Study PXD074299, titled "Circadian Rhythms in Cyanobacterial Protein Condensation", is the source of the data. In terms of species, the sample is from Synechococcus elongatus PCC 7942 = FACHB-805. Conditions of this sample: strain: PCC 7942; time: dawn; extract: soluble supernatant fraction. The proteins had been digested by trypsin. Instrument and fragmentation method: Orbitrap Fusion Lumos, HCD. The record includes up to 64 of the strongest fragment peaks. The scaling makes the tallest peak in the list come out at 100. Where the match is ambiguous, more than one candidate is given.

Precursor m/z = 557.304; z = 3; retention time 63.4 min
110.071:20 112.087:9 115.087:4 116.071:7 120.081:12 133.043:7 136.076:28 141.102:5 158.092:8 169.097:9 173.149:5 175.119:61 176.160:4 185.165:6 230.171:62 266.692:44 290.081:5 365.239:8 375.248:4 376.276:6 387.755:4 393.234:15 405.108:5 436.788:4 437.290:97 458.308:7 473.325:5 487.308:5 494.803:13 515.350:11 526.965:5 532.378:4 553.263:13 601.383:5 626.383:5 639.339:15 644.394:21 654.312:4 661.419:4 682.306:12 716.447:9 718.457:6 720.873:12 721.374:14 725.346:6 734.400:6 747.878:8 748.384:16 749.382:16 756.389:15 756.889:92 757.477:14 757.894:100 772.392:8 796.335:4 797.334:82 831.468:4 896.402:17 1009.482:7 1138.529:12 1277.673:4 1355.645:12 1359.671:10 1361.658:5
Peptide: (+229.16)-YC(+57.02)EDVLEK(+229.16)R (very strong, 99%)
PTMs: a TMT 6/10/11-plex tag on the N-terminus, carbamidomethylation on C2 and a TMT 6/10/11-plex tag on K8
Elemental formula: C67[13C]8H122N16[15N]2O22S
Theoretical neutral mass: 1668.8911 Da
Explained intensity: 56%
Cleavages seen: 8 of 8
Protein: YCII-related domain-containing protein (Synpcc7942_0544, Q31QU3)
Protein positions: 20-28
Organism: Synechococcus elongatus
Precursor neutral mass: 1668.890 Da
Residues the ladder does not order: none
Annotated peaks:
| m/z | ion |
|---|---|
| 112.087 | R-17 immonium |
| 133.043 | C(cam) immonium |
| 136.076 | Y immonium |
| 158.092 | y1-17 |
| 175.119 | y1 |
| 230.171 | whole tag |
| 266.692 | y2^2+ |
| 290.081 | internal-C(+57.02)E |
| 365.239 | a1 |
| 387.755 | y4^2+ |
| 393.234 | b1 |
| 405.108 | internal-C(+57.02)ED |
| 437.290 | y5^2+ |
| 487.308 | internal-EK(+229.16) |
| 494.803 | y6^2+ |
| 515.350 | y2-17 |
| 532.378 | y2 |
| 553.263 | b2 |
| 639.339 | y8^2+ |
| 644.394 | y3-17 |
| 654.312 | a3 |
| 661.419 | y3 |
| 682.306 | b3 |
| 757.477 | y4-17 |
| 797.334 | b4 |
| 896.402 | b5 |
| 1009.482 | b6 |
| 1138.529 | b7 |
| 1277.673 | y8 |